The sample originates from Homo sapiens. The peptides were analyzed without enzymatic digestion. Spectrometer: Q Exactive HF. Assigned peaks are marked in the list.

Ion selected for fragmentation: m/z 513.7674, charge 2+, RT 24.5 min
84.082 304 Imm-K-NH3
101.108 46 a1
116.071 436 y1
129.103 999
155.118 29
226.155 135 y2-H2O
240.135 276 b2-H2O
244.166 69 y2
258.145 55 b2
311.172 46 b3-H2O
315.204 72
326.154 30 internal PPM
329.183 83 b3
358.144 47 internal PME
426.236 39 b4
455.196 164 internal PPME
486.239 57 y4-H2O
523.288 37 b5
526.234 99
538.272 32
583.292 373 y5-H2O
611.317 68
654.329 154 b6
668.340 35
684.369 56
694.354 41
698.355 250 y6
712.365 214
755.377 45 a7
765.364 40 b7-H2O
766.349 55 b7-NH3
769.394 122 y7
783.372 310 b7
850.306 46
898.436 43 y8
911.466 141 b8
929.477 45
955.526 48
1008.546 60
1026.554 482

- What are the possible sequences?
  KEAPPMEKP (0.99)

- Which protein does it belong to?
  Small ribosomal subunit protein uS19 (RPS15, P62841), residues 65 to 73.